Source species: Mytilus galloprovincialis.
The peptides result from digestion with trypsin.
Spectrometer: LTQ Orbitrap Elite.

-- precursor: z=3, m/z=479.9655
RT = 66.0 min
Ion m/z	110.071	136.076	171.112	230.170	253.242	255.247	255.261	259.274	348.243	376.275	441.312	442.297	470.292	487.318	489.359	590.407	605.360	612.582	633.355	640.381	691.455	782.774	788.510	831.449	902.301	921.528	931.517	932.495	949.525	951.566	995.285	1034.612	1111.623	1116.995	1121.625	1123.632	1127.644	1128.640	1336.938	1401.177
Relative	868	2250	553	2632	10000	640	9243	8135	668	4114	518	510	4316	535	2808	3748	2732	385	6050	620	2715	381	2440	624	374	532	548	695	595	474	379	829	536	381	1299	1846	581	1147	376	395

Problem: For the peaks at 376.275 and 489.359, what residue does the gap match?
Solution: For a gap of 113.084, the match is leucine or isoleucine (L/I), with residue mass 113.084.

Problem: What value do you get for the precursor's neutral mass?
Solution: Evaluating 3 × (m/z − 1.00728) gives 1436.875 Da.

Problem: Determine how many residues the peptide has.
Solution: Residues: 8.

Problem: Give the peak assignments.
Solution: 376.275 y1, 489.359 y2, 590.407 y3, 691.455 y4, 788.510 y5, 951.566 y6, 487.318 b2, 949.525 b6, 470.292 b2-NH3, 633.355 b3-NH3, 831.449 b5-NH3, 931.517 b6-H2O, 932.495 b6-NH3, 921.528 a6, 136.076 immonium Y, 230.170 tag ion

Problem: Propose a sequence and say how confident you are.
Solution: [TMT6plex]-TRYPTTLK[TMT6plex]
Certainty: near certain, 99%

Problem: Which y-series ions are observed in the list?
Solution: y1, y2, y3, y4, y5 and y6.